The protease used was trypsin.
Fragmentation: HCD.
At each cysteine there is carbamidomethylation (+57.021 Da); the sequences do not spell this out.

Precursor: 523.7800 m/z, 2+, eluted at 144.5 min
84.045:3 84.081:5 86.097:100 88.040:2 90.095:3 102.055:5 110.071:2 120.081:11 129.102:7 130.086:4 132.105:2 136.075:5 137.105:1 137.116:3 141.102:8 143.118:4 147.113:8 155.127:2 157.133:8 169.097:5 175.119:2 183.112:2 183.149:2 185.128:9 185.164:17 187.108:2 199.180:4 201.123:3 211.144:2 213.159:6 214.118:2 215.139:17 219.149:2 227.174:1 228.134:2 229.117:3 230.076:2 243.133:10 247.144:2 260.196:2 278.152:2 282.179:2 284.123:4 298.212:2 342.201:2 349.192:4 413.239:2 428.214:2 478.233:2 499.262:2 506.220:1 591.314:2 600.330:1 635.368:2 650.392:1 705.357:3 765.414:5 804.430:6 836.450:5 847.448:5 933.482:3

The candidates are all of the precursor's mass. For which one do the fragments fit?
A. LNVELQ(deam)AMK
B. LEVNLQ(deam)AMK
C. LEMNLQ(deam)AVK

Answer: B, LEVNLQ(deam)AMK. Matched b and y ion counts: 7 for A, 9 for B and 4 for C.

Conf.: 0.99
Peak labels: 147.11 = y1+; 278.15 = y2+; 349.19 = y3+; 478.23 = y4+; 591.31 = y5+; 705.36 = y6+; 804.43 = y7+; 243.13 = b2+; 342.20 = b3+; 129.10 = y1-H2O+; 130.09 = y1-NH3+; 215.14 = a2+; 201.12 = internal EV-CO; 214.12 = internal VN; 228.13 = internal NL; 229.12 = internal EV; 428.21 = internal NLQ(deam)A; 84.05 = imm(E-H2O); 84.08 = imm(K-NH3); 86.10 = imm(L/I); 102.06 = imm(E)